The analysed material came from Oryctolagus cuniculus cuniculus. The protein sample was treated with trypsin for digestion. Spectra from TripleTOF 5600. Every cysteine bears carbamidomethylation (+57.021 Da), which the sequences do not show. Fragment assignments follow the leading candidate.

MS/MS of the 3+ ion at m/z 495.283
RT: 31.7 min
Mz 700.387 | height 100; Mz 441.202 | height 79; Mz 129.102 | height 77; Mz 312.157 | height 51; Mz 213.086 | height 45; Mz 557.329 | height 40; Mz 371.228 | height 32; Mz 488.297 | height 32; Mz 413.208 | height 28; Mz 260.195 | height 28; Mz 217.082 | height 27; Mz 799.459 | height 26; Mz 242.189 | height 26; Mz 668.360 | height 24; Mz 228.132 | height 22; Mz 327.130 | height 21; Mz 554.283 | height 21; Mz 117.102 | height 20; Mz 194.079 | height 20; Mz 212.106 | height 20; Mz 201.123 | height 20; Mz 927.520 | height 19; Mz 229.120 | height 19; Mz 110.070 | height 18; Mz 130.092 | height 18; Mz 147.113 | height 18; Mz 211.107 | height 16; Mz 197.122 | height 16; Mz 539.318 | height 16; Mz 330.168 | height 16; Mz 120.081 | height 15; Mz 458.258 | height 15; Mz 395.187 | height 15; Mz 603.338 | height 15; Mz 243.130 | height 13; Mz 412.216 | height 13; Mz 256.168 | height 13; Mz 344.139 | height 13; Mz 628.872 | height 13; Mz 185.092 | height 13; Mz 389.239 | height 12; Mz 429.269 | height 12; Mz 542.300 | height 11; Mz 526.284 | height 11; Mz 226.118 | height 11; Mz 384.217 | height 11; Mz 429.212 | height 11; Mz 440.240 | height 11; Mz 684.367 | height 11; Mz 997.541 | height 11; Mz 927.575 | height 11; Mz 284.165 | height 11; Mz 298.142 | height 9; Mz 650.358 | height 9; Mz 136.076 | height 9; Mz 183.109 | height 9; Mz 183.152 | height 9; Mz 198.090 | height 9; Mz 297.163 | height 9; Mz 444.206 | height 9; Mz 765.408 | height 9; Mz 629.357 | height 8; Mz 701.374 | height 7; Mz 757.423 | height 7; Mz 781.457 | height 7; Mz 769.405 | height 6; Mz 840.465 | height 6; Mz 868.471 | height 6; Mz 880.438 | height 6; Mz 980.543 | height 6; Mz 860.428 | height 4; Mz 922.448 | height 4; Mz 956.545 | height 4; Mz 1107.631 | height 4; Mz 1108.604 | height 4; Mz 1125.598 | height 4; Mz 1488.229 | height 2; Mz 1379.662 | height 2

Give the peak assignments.
700.387 is y(6), 129.102 is y(1)-H2O, 312.157 is int. VPD, 371.228 is y(3)-H2O, 260.195 is y(2), 799.459 is y(7), 668.360 is b(6)-NH3, 228.132 is b(2), 554.283 is int. PDVEL, 147.113 is y(1), 211.107 is b(2)-NH3, 330.168 is int. SEI, 458.258 is int. SEIK, 603.338 is y(5), 389.239 is y(3), 384.217 is b(7)-NH3^2+, 684.367 is y(12)-NH3^2+, 298.142 is b(3)-NH3, 444.206 is b(4), 781.457 is y(7)-H2O

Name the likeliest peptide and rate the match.
VQSEIKVPDVELK (very high)